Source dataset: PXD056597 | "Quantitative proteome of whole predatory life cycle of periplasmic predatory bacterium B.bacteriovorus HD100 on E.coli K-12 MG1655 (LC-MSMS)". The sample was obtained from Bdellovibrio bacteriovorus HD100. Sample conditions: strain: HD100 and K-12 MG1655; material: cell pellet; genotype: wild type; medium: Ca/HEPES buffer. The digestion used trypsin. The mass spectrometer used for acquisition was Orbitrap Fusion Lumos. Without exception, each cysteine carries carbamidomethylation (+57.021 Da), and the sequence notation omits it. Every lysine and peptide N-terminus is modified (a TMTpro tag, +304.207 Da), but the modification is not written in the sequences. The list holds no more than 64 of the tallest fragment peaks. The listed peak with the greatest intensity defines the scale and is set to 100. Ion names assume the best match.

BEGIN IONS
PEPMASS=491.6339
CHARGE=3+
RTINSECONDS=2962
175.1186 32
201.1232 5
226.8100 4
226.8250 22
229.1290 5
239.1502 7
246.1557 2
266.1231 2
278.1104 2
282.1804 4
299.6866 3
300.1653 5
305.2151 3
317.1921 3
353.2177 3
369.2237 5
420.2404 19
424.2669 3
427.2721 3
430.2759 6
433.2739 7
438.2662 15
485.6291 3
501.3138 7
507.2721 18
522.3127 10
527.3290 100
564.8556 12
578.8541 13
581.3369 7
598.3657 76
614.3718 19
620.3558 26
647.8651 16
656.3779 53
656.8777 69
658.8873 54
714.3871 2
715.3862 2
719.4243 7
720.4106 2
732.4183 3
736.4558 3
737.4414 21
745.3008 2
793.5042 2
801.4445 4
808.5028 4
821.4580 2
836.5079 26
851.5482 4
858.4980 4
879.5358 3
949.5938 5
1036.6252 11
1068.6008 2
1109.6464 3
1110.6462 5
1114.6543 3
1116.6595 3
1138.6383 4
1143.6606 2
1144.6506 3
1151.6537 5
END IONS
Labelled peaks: 175.1186 y1+; 201.1232 int. SI; 229.1290 y2-NH3+; 246.1557 y2+; 282.1804 int. PAL; 299.6866 y6++; 300.1653 y3-NH3+; 305.2151 tag ion; 317.1921 y3+; 353.2177 int. PALA; 369.2237 y7-NH3++; 420.2404 b1+; 424.2669 int. VRPA; 427.2721 y8++; 430.2759 y4+; 438.2662 b5++; 485.6291 parent-H2O+++; 501.3138 y5+; 507.2721 b2+; 522.3127 b7++; 527.3290 y10++; 578.8541 b8++; 581.3369 y6-NH3+; 598.3657 y6+; 614.3718 b9++; 620.3558 b3+; 719.4243 b4+; 737.4414 y7-NH3+; 836.5079 y8-NH3+; 858.4980 b5-NH3+; 949.5938 y9-NH3+; 1036.6252 y10-NH3+
Peptide matches: {"DSIVRPALAAR": "99%"}
Mass error: +0.2 ppm | Share of listed intensity explained: 60% | Backbone bonds with an ion: 10 of 10 | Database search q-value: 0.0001 | From protein: Transglycosylase SLT domain-containing protein (Bd1830, Q6MM18) | Location: 314-324 | Species: Bdellovibrio bacteriovorus | Residues the ladder does not order: none